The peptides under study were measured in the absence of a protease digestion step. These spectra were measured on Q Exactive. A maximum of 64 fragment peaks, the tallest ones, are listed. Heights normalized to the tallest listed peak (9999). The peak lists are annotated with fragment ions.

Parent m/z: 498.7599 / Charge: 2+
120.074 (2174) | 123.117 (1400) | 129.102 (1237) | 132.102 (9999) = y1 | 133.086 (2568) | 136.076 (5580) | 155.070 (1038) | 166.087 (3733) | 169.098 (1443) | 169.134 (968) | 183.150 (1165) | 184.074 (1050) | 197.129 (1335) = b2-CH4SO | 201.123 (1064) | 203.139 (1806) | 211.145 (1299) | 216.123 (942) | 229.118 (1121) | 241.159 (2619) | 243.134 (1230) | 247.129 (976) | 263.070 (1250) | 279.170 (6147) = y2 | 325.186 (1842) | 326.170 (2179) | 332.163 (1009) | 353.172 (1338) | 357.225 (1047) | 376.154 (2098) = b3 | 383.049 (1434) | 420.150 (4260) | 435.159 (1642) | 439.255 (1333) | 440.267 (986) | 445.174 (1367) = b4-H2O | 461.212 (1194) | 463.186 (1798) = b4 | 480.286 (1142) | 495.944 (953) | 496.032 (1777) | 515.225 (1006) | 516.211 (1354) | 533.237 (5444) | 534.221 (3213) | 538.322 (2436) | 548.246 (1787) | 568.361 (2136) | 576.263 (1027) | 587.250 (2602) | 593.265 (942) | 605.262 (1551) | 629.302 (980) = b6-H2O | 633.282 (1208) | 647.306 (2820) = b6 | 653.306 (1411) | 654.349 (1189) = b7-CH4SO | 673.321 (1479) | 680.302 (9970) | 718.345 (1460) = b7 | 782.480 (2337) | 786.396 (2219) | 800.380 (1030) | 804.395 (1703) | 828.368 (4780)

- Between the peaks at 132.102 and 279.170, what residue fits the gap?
  Gap 147.068: phenylalanine (F), residue mass 147.068.

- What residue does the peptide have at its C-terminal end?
  It is leucine or isoleucine (L/I).

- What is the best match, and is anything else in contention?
  IM(+15.99)DSIAAFL
Confidence: high

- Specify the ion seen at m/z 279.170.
  The ion at m/z 279.170 is y2, corresponding to the last 2 residues (FL), charge 1+.

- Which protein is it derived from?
  Extended synaptotagmin-1 (ESYT1, Q9BSJ8), residues 294 to 302.